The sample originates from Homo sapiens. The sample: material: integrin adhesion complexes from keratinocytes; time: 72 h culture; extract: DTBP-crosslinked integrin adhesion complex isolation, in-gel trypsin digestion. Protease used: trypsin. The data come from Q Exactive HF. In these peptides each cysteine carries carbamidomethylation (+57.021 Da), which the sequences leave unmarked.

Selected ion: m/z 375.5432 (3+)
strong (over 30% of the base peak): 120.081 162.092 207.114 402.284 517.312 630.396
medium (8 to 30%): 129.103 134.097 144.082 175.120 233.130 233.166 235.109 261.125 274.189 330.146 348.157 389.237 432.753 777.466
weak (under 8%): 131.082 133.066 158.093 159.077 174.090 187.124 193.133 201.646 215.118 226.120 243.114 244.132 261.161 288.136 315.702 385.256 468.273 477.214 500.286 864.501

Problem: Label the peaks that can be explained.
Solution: [(175.120, "y1 +R"), (274.189, "y2 +V"), (402.284, "y3 +K"), (201.646, "y3^2"), (517.312, "y4 +D"), (630.396, "y5 +I"), (315.702, "y5^2"), (777.466, "y6 +F"), (389.237, "y6^2"), (864.501, "y7 +S"), (432.753, "y7^2"), (468.273, "y8^2 +A"), (261.125, "b2 +[Acetyl]-FA"), (348.157, "b3 +S"), (158.093, "y1-NH3"), (385.256, "y3-NH3"), (193.133, "y3-NH3^2"), (500.286, "y4-NH3"), (243.114, "b2-H2O"), (330.146, "b3-H2O"), (477.214, "b4-H2O"), (162.092, "a1"), (233.130, "a2"), (131.082, "int. AS-CO"), (159.077, "int. AS"), (207.114, "int. SF-CO"), (233.166, "int. FI-CO"), (235.109, "int. SF"), (244.132, "int. DK"), (261.161, "int. FI"), (120.081, "immonium F")]

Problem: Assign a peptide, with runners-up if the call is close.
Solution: [Acetyl]-FASFIDKVR - 85%

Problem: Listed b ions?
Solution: b2 and b3.

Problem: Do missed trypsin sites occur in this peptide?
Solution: Cleavage did not occur after K7; the total is 1.

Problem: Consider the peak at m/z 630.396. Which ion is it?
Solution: It is y5 at m/z 630.396: the last 5 residues (IDKVR), charge 1+.

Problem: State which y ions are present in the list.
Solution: y1, y2, y3, y4, y5, y6, y7 and y8.